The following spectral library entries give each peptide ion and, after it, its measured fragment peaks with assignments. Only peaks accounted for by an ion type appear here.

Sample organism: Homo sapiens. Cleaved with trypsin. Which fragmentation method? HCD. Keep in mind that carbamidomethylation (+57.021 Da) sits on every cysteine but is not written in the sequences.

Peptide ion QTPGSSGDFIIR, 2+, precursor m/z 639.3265
[101.072, 12] a_1
[120.081, 33] immonium F
[175.119, 39] y_1
[202.118, 20] a_2
[212.103, 31] b_2-H2O
[213.086, 11] b_2-NH3
[230.115, 15] b_2
[242.114, 11] internal PGS
[288.203, 12] y_2
[515.770, 10] y_10-H2O²⁺
[524.776, 36] y_10²⁺
[548.357, 26] y_4
[630.324, 6] precursor-H2O²⁺
[720.403, 14] y_6
[807.436, 20] y_7
[894.468, 23] y_8
[933.483, 7] y_9-H2O
[951.490, 44] y_9
[1048.542, 100] y_10
Conf.: 99%

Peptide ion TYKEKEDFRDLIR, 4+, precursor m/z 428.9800
[102.056, 12] immonium E
[112.087, 6] immonium R-NH3
[120.081, 89] immonium F
[136.076, 89] immonium Y
[158.093, 9] y_1-NH3
[175.119, 75] y_1
[237.123, 31] a_2
[288.202, 11] y_2
[401.287, 22] y_3
[410.245, 100] y_6²⁺
[516.309, 12] y_4
[532.284, 11] y_8²⁺
[596.330, 9] y_9²⁺
[596.827, 13] y_9²⁺ 13C
[660.848, 26] y_10²⁺
Conf.: 99%

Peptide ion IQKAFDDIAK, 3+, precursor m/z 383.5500
[120.081, 54] immonium F
[129.103, 100] y_1-H2O
[130.086, 25] y_1-NH3
[147.113, 36] y_1
[201.123, 8] y_2-NH3
[218.150, 31] y_2
[231.060, 9] internal DD
[242.150, 11] b_2
[331.234, 25] y_3
[446.262, 33] y_4
[449.165, 7] internal AFDD
[509.278, 7] y_9-H2O²⁺
[509.767, 8] y_9-NH3²⁺
[561.290, 32] y_5
[779.393, 44] y_7
Conf.: 99%